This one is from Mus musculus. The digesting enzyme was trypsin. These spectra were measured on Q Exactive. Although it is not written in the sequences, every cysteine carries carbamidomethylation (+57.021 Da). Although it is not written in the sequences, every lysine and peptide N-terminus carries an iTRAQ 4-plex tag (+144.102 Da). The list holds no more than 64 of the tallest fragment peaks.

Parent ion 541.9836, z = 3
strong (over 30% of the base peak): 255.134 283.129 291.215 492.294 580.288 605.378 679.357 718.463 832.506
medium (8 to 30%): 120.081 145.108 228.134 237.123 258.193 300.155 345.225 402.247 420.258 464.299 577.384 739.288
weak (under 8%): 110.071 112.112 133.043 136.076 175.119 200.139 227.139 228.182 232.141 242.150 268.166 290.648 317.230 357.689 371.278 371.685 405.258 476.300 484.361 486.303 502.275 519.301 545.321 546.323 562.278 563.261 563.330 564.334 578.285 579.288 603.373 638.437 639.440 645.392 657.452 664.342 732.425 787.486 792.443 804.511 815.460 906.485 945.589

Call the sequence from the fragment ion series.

The precursor sits at m/z 541.9836 with charge 3+, so the neutral mass is 1622.929 Da.

y ions, from the C-terminus, starting at water plus a proton (19.018):
y1 291.215: +272.197 = K(+144.10)
y2 420.258: +129.043 = E
y3 580.288: +160.030 = C(+57.02)
y4 679.357: +99.069 = V
y5 792.443: +113.086 = L/I
y6 906.485: +114.042 = N
Difference between MH+ and the last y ion: 717.45 = residues not identified by this step

From the N-terminus, the b series, with one proton (1.007) as its origin:
b1 232.141: +231.134 = S with the terminal +144.10
b2 345.225: +113.084 = L/I
b3 492.294: +147.069 = F
b4 605.378: +113.084 = L/I
b5 718.463: +113.085 = L/I
b6 832.506: +114.043 = N
b7 945.589: +113.083 = L/I

The sequence assigned to this spectrum is SIFLLNIVCEK, and its computed mass is 1622.931 Da. Caveat: nothing in these steps tells L from I.

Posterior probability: 99%
Peaks accounted for:
- Imm-F, 120.081
- Imm-C(cam), 133.043
- cleaved tag, 145.108
- LN-28 internal, 200.139
- LN internal, 228.134
- b_1, 232.141
- y_3^2+, 290.648
- y_1, 291.215
- a_2, 317.230
- b_2, 345.225
- y_2-18, 402.247
- y_2, 420.258
- a_3, 464.299
- b_3, 492.294
- y_3-18, 562.278
- y_3-17, 563.261
- a_4, 577.384
- y_3, 580.288
- b_4, 605.378
- y_4, 679.357
- b_5, 718.463
- y_5, 792.443
- a_6, 804.511
- b_6, 832.506
- y_6, 906.485
- b_7, 945.589